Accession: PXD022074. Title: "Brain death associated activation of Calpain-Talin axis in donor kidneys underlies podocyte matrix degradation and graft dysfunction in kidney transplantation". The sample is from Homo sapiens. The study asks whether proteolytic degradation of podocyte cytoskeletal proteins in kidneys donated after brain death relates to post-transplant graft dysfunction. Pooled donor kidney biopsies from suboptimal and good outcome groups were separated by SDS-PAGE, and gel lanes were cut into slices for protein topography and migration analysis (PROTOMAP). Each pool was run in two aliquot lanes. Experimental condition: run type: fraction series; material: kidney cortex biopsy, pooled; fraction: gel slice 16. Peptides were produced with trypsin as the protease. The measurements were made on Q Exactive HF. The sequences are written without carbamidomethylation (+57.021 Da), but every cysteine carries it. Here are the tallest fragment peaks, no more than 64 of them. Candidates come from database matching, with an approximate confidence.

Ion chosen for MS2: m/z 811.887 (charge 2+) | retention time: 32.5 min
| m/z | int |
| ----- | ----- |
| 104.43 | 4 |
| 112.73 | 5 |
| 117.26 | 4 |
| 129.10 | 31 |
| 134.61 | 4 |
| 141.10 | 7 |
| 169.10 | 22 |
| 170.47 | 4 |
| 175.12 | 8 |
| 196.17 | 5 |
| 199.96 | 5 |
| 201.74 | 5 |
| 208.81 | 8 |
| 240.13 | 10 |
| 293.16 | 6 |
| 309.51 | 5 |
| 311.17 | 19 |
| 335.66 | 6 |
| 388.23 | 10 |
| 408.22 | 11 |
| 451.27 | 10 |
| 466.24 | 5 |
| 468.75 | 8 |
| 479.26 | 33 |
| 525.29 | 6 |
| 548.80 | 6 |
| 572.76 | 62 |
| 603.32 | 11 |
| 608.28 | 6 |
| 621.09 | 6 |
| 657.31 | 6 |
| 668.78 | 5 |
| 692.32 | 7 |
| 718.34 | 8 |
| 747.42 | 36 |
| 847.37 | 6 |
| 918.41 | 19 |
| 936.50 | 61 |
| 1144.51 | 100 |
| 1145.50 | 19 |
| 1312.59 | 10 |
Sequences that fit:
  [Gln->pyro-Glu]-QKAPAPEAEDEEVAR: 99%
PTMs: cyclisation to pyroglutamate on the N-terminus; Monoisotopic mass: 1621.7584 Da; Matched intensity: 58%; Source protein: Retinol dehydrogenase 13 (RDH13, Q8NBN7); Position in protein: 293-307; Stretches of unproven order: Q1-K2, P6-E7, E11-A14
What each peak is: 141.10 (internal AP-CO); 169.10 (internal AP); 175.12 (y1); 240.13 (b2); 293.16 (b3-H2O); 311.17 (b3); 408.22 (b4); 451.27 (a5); 479.26 (b5); 572.76 (y10(2+)); 603.32 (y5); 608.28 (y11(2+)); 692.32 (y13(2+)); 718.34 (y6); 847.37 (y7); 918.41 (y8); 1144.51 (y10); 1312.59 (y12)